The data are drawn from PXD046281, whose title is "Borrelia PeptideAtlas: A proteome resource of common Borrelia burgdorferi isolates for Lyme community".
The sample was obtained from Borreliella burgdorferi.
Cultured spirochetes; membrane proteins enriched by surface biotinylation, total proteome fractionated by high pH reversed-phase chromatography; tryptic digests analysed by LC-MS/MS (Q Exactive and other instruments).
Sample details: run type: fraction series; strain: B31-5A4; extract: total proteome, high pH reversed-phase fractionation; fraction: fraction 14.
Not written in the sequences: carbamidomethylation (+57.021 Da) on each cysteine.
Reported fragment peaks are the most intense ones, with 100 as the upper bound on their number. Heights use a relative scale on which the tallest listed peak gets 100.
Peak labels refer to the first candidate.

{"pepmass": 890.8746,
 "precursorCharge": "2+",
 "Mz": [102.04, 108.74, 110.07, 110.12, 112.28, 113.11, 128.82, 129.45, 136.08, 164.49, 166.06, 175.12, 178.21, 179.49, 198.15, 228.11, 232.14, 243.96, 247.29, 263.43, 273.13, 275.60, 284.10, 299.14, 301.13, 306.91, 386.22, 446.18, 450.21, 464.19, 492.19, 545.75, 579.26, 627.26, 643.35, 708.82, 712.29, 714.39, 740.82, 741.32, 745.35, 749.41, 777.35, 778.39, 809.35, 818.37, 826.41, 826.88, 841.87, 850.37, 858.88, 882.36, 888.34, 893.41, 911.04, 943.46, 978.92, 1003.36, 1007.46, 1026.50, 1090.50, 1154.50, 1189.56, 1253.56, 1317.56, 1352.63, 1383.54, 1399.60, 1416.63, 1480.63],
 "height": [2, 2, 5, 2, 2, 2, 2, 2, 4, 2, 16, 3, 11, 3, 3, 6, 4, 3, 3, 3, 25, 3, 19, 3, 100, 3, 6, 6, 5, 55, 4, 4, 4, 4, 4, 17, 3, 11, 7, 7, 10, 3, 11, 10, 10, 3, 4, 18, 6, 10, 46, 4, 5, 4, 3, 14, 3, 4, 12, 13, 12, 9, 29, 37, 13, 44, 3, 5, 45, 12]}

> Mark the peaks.
y1 +R = 175.12, y2 +G = 232.14, y4 +AM[+15.9949] = 450.21, y5 +E = 579.26, y7 +AK = 778.39, y8 +D = 893.41, y9 +N = 1007.46, y10 +M[+15.9949] = 1154.50, y11 +Y = 1317.56, y12 +Y = 1480.63, y12 2+ = 740.82, y13 2+ +H = 809.35, b2 +YH = 301.13, b3 +Y = 464.19, b4 +Y = 627.26, b6 +M[+15.9949]N = 888.34, b7 +D = 1003.36, y4-CH4SO = 386.22, y6-CH4SO = 643.35, y7-CH4SO = 714.39, y9-CH4SO = 943.46, y10-CH4SO = 1090.50, y11-CH4SO = 1253.56, y12-CH4SO = 1416.63, y12-CH4SO 2+ = 708.82, y13-CH4SO 2+ = 777.35, b3-H2O = 446.18, a2 = 273.13, precursor-CH4SO 2+ = 858.88, precursor-NH3 2+ = 882.36, H immonium = 110.07, Y immonium = 136.08, y12 2+ 13C = 741.32

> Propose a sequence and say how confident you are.
- YHYYM[+15.9949]NDAKEAM[+15.9949]GR [very strong, 99%]

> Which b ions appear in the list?
b2, b3, b4, b6 and b7.